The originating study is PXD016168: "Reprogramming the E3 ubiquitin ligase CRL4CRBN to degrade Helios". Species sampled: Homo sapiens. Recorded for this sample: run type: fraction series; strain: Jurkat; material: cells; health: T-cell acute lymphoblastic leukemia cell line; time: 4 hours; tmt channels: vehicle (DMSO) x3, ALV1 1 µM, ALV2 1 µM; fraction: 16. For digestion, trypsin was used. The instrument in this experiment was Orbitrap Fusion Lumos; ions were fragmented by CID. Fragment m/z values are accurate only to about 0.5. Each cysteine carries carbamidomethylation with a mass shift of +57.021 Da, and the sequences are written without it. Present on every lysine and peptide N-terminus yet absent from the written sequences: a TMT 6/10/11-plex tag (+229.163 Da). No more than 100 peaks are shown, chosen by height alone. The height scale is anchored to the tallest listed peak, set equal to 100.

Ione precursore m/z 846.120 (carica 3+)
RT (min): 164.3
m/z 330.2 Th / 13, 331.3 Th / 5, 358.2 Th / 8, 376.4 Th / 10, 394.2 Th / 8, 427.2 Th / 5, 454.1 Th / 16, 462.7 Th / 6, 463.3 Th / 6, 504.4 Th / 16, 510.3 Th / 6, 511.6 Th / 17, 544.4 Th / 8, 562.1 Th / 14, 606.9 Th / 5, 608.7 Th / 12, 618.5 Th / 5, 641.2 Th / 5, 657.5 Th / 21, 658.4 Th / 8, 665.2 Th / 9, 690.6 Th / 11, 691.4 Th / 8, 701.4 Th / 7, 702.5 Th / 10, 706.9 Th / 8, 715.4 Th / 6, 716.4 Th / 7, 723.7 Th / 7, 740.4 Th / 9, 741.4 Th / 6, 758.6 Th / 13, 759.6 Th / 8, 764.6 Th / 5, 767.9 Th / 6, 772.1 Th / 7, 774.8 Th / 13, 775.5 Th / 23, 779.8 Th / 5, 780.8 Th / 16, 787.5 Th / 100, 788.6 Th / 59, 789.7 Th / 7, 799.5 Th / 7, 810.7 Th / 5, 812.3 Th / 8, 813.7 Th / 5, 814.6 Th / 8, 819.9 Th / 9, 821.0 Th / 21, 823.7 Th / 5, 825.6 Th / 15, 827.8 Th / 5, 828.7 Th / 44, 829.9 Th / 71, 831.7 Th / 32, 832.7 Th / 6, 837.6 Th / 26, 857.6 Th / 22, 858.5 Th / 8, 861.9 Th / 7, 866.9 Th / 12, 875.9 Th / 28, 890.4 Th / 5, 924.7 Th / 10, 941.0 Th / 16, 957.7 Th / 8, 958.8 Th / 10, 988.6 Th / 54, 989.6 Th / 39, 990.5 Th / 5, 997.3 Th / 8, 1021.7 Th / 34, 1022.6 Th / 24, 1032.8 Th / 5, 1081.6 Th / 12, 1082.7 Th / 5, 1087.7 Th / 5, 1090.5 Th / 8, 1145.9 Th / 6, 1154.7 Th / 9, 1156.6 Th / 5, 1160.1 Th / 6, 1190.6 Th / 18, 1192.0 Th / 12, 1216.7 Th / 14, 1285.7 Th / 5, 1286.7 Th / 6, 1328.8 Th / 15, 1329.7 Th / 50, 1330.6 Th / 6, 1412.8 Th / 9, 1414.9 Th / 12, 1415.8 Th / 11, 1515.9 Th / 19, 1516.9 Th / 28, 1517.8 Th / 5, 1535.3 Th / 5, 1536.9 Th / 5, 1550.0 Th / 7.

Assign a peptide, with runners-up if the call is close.
QWLTVMPAEETPHPWQK (confidence 99%)

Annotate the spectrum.
330.2 a1, 358.2 b1 or y1-H2O, 376.4 y1, 504.4 y2, 544.4 b2, 562.1 y7 2+, 657.5 b3, 658.4 b3 M+1, 665.2 y15 3+, 690.6 y3, 740.4 b4-H2O, 758.6 b4 or b11 2+, 774.8 y11 2+, 787.5 y4, 788.6 y4 M+1, 857.6 b5, 858.5 b5 M+1, 875.9 b13 2+, 924.7 y5, 941.0 y14 2+, 988.6 b6, 989.6 b6 M+1, 997.3 y15 2+, 1021.7 y6, 1022.6 y6 M+1, 1090.5 y16 2+, 1156.6 b8, 1285.7 b9, 1414.9 b10, 1415.8 b10 M+1, 1515.9 b11

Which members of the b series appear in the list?
b2, b3, b5, b6, b8, b9, b10, b11 and b13.

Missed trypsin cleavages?
No, none.